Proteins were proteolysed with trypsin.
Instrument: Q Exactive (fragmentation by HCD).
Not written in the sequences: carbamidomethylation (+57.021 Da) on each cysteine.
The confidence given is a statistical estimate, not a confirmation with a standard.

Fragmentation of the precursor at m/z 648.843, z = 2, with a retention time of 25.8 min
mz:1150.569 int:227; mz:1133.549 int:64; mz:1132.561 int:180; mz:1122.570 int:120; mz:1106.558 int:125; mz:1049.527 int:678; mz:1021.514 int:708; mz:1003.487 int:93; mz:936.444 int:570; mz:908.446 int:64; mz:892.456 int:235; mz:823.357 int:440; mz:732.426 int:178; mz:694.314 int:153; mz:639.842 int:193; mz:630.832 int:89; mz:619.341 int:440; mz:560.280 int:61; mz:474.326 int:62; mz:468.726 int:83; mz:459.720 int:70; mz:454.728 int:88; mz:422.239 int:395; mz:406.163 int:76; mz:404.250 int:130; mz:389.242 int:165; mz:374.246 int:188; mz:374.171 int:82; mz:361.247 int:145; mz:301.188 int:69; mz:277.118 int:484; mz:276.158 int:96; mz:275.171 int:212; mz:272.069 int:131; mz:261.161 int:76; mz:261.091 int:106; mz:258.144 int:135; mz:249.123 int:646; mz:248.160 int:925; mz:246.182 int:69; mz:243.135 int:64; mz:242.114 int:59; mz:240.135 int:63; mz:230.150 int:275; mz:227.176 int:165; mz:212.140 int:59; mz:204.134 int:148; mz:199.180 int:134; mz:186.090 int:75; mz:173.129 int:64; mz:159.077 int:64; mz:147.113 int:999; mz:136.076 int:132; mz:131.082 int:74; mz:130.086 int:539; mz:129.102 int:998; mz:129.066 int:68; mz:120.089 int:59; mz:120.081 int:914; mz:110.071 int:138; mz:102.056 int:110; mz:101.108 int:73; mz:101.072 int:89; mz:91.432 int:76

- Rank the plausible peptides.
  1. GTTYRDELLTK, confident

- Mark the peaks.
  101.108  imm K
102.056  imm E
129.102  y1-H2O
130.086  y1-NH3
131.082  a2
136.076  imm Y
147.113  y1
159.077  b2
199.180  internal LL-CO
227.176  internal LL
230.150  y2-H2O
242.114  b3-H2O
243.135  internal EL
248.160  y2
361.247  y3
459.720  b8-H2O^2
468.726  b8^2
474.326  y4
639.842  precursor-H2O^2
694.314  b6
823.357  b7
908.446  a8
936.444  b8
1049.527  b9
1132.561  b10-H2O
1133.549  b10-NH3
1150.569  b10